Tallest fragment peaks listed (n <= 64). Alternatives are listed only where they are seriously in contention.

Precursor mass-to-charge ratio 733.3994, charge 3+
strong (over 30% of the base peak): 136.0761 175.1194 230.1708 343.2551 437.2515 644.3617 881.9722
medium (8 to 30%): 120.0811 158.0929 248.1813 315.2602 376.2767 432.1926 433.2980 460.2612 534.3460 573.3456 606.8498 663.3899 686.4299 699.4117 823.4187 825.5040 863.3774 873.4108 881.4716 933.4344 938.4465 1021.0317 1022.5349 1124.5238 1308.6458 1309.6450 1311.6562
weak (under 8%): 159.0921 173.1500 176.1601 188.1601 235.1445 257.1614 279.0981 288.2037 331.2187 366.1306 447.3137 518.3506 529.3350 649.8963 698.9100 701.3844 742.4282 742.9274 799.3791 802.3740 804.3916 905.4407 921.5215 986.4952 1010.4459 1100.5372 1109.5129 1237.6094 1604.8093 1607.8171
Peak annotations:
- intact tag, 230.17
- y1, 175.12
- y3, 437.25
- immonium Y, 136.08
- b13 2+ iso1, 881.97
- b13 2+, 881.47
- b3, 573.35
- b2, 460.26
- b4, 686.43
- b9 2+, 663.39
- y7, 873.41
- b8 2+, 606.85
- y1-NH3, 158.09
- b5-NH3, 825.50
- b11 2+ iso1, 742.93
- y8, 986.50
- b11 2+, 742.43
- y6, 802.37
- b1, 331.22
- y13-H2O, 1607.82
- SYD internal, 366.13
- y2-NH3, 257.16
- b10 2+, 698.91
- y9, 1100.54
Best match: (tmt)-TEIIRQQNLASYDYVR
Chance of being right: 0.99
Formula: C94[13C]4H157N26[15N]O30 | Theoretical neutral mass: 2197.1694 Da | Matched intensity: 48% | Backbone bonds with an ion: 11 of 15 | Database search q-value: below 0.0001 | Protein: Plectin (Plec, Q9QXS1) | Protein positions: 3773-3788 | Species: Mus musculus | Measured neutral mass: 2197.176 Da | Order not fixed by the main ion series: R5-Q7, Y12-D13, Y14-V15
Likely co-fragmented peptide: (tmt)-LWDC(cam)ETGK(tmt) [z=2] - y1 376.28, y2 433.30, b2 529.34, y3 534.35, b3 644.36, b4 804.39, y5 823.42, b5 933.43, y6 938.45, y7 1124.52

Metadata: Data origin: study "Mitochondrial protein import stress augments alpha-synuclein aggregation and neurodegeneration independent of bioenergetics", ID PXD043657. The material is from Mus musculus. The sample: material: spinal cord, Triton X-100 insoluble fraction; extract: 0.5% Triton X-100 insoluble fraction. Digested with trypsin. Data acquired on Orbitrap Fusion Lumos.